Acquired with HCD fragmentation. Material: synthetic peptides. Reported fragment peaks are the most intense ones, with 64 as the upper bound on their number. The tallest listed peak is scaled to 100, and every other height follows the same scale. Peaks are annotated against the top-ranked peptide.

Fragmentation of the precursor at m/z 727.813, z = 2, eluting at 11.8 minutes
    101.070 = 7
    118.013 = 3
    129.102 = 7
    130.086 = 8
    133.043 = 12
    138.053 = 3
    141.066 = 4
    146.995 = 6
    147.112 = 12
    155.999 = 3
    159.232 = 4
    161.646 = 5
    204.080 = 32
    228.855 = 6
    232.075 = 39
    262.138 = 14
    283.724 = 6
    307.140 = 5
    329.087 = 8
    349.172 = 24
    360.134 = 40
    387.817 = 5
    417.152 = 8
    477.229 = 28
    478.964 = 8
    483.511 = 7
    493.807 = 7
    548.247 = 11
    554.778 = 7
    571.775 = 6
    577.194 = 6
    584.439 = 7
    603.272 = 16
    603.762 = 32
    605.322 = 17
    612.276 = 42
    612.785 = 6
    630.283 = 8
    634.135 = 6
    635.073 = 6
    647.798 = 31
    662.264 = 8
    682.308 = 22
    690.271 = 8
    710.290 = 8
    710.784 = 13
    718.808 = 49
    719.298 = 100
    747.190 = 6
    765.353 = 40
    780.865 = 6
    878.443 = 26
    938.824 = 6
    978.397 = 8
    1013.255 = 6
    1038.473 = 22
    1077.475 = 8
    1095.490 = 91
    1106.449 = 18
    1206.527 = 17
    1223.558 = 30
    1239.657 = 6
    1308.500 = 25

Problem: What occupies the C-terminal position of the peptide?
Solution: Lysine, written K.

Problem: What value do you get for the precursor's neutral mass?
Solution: 1453.611 Da, which is the difference m/z − 1.00728 multiplied by 2.

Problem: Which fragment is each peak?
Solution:
- y1, 147.112
- y2, 262.138
- y3, 349.172
- y5, 477.229
- y6, 605.322
- y7, 765.353
- y8, 878.443
- y9, 1038.473
- y10, 1095.490
- y10²⁺, 548.247
- y11, 1223.558
- y11²⁺, 612.276
- y12²⁺, 647.798
- b2, 232.075
- b3, 360.134
- b4, 417.152
- b5, 577.194
- b6, 690.271
- b8, 978.397
- b10, 1106.449
- b12, 1308.500
- y1-H2O, 129.102
- y1-NH3, 130.086
- y10-H2O, 1077.475
- y11-NH3, 1206.527
- y11-H2O²⁺, 603.272
- y11-NH3²⁺, 603.762
- a1, 133.043
- a2, 204.080
- parent-H2O²⁺, 718.808
- parent-NH3²⁺, 719.298
- immonium Q, 101.070

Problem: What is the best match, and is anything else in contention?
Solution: C(+57.02)AQGC(+57.02)IC(+57.02)KGASDK
ID confidence: confident

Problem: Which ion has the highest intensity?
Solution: m/z 719.298 is parent-NH3²⁺: the whole peptide after loss of ammonia.

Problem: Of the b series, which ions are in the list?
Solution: b2, b3, b4, b5, b6, b8, b10 and b12.

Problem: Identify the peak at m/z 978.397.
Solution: Identity of m/z 978.397: b8 - the first 8 residues (CAQGCICK), charge 1+.

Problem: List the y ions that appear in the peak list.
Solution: y1, y2, y3, y5, y6, y7, y8, y9, y10, y11 and y12.